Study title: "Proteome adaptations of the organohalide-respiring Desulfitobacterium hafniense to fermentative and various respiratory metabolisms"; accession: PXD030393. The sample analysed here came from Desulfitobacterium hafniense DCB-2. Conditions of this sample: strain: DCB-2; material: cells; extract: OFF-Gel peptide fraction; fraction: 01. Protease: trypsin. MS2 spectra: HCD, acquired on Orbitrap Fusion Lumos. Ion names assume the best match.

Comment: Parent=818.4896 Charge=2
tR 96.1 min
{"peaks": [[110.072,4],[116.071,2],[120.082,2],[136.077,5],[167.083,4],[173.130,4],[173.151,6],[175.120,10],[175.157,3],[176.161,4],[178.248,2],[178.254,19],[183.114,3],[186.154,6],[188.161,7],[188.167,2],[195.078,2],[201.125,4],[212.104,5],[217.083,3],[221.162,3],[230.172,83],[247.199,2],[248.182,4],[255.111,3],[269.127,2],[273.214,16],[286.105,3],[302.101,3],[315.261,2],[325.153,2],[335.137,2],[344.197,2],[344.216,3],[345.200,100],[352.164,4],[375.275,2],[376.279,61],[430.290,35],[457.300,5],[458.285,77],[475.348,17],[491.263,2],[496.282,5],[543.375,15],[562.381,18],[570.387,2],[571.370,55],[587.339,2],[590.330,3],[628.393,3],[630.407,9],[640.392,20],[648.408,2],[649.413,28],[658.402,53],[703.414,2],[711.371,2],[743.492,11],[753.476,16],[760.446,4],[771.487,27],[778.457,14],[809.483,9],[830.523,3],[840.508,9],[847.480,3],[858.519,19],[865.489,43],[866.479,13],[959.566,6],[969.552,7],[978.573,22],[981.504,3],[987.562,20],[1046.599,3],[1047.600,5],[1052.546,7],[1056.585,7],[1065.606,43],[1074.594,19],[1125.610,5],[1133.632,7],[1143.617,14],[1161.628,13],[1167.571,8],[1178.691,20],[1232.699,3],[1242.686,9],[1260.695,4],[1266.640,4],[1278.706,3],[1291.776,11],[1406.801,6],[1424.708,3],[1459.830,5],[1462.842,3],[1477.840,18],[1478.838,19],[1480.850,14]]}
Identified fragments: {"int LS-CO": 173.130, "int LS-H2O": 183.114, "int LS": 201.125, "int SE": 217.083, "cleaved tag": 230.172, "b(1)": 345.200, "y(1)": 376.279, "a(2)": 430.290, "b(2)": 458.285, "y(2)": 475.348, "a(3)": 543.375, "y(3)": 562.381, "b(3)": 571.370, "a(4)": 630.407, "b(4)-H2O": 640.392, "y(4)": 649.413, "b(4)": 658.402, "a(5)": 743.492, "b(5)-H2O": 753.476, "y(5)-H2O": 760.446, "b(5)": 771.487, "y(5)": 778.457, "precursor-H2O 2+": 809.483, "a(6)": 830.523, "b(6)-H2O": 840.508, "y(6)-H2O": 847.480, "b(6)": 858.519, "y(6)": 865.489, "a(7)": 959.566, "b(7)-H2O": 969.552, "y(7)": 978.573, "b(7)": 987.562, "a(8)": 1046.599, "y(8)-H2O": 1047.600, "b(8)-H2O": 1056.585, "y(8)": 1065.606, "b(8)": 1074.594, "a(9)": 1133.632, "b(9)-H2O": 1143.617, "b(9)": 1161.628, "y(9)": 1178.691, "a(10)": 1232.699, "b(10)-H2O": 1242.686, "b(10)": 1260.695, "y(10)": 1291.776}
Call: [TMT6plex]-DLLSLSESSVK[TMT6plex]
Chance of being right: 0.99
Other contenders: none
Modifications: a TMT 6/10/11-plex tag on the N-terminus and a TMT 6/10/11-plex tag on K11 | Theoretical neutral mass: 1634.9496 Da | Precursor mass error: +9.2 ppm | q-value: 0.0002 | From protein: Uncharacterized protein (Dhaf_3277, B8G2E5) | Stretches of unproven order: none